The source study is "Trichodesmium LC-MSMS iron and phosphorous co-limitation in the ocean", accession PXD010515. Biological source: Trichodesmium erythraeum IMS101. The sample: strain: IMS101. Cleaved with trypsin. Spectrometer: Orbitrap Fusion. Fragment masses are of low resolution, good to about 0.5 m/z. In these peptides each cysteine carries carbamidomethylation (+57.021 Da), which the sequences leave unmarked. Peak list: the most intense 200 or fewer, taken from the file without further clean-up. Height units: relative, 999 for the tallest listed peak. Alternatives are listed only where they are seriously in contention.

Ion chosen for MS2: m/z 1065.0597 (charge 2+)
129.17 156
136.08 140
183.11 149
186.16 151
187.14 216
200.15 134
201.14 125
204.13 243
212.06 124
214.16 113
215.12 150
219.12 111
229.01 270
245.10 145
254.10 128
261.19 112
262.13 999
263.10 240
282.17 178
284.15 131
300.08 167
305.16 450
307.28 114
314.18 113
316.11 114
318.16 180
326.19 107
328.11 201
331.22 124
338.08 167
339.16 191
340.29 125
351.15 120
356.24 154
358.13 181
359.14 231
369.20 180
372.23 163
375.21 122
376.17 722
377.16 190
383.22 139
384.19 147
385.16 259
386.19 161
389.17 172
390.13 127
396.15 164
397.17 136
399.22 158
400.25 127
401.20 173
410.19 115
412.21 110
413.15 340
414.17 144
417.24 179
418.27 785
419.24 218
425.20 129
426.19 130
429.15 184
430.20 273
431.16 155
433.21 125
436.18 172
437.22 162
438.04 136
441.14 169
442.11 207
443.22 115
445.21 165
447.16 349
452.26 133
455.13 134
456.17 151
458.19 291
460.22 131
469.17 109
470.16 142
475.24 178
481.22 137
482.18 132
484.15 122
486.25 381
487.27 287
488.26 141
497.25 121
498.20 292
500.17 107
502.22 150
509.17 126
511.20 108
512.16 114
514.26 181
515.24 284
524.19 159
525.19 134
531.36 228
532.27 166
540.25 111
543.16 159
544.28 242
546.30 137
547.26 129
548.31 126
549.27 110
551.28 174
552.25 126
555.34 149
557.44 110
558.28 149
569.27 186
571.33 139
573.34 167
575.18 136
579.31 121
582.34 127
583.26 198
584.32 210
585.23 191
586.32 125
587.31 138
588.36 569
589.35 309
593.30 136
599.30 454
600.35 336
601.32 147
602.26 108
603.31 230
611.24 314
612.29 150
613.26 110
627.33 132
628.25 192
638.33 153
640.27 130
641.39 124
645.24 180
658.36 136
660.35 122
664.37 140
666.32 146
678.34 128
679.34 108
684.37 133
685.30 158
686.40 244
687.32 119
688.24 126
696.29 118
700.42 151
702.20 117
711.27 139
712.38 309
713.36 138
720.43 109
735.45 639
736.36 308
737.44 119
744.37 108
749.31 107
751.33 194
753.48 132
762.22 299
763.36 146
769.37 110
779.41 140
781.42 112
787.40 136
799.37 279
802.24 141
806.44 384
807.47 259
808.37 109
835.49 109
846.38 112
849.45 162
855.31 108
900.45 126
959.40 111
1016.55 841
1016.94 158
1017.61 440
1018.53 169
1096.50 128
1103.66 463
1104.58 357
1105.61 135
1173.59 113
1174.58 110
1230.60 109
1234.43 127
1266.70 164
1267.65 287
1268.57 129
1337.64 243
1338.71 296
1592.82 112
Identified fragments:
b2: 262.13
y10: 1016.55
y4: 418.27
b3: 376.17
y7: 735.45
y6: 588.36
y11: 1103.66
y3: 305.16
y8: 806.44
y11 13C: 1104.58
y7 13C: 736.36
b4-NH3: 458.19
b5-NH3: 515.24
y8 13C: 807.47
y2: 204.13
b3-NH3: 359.14
y5: 531.36
y4 13C: 419.24
y2-NH3: 187.14
b6-NH3: 628.25
b3 13C: 377.16
b3-H2O: 358.13
b5-H2O: 514.26
b6: 645.24
b4: 475.24
y4-NH3: 401.20
b5: 532.27
y12: 1266.70
y2-H2O: 186.16
b2-NH3: 245.10
imm. Y: 136.08
y6-NH3: 571.33
b6-H2O: 627.33
b10-NH3: 1096.50
b8-NH3: 846.38
Shortlist:
* FNNVGLM(+15.99)AYSPLAFGILTGK (99%)
Modified residues: oxidation on M7 | Elemental formula: C99H153N23O27S | Matched intensity: 29% | Cleavages seen: 15 of 19 | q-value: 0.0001 | Organism: Trichodesmium erythraeum | Observed mass: 2128.105 Da | Order taken from the database: F1-N2, M7-A8, P11-L12, G19-K20